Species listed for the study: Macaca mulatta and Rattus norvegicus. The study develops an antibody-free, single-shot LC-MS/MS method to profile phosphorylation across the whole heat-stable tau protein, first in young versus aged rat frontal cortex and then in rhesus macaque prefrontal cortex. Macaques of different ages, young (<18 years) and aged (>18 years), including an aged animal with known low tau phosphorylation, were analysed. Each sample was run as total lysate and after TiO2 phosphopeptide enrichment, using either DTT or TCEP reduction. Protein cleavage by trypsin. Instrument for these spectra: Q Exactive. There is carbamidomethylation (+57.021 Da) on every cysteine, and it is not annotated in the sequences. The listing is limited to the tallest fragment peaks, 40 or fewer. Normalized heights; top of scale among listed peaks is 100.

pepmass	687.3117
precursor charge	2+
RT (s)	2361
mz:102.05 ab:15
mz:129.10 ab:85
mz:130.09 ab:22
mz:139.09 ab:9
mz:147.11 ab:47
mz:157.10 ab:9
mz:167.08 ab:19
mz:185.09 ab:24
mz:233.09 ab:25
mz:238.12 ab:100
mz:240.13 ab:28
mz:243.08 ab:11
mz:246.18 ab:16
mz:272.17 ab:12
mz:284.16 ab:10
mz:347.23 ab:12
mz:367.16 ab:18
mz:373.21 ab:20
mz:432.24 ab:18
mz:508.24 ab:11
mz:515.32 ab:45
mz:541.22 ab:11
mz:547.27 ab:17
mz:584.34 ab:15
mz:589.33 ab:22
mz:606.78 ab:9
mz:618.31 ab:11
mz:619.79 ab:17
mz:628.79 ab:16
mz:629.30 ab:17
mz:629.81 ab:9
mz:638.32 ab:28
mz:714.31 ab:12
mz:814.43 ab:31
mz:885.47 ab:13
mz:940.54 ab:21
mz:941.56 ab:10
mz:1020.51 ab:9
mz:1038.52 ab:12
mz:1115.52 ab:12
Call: S[Phospho]PAEVKS[Phospho]PATVK (confidence 99%)
Bond coverage: 5 of 11 | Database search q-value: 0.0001 | Source protein: Neurofilament heavy polypeptide (Nefh, P16884)
Peak assignments: E immonium at 102.05; y1-H2O at 129.10; y1-NH3 at 130.09; y1 at 147.11; b2-H3PO4 at 167.08; b3-H3PO4 at 238.12; y2 at 246.18; y3 at 347.23; b4-H3PO4 at 367.16; y5 at 515.32; y6-H3PO4 at 584.34; parent-H3PO4++ at 638.32; y9-H3PO4 at 940.54; y9-H2O at 1020.51; y9 at 1038.52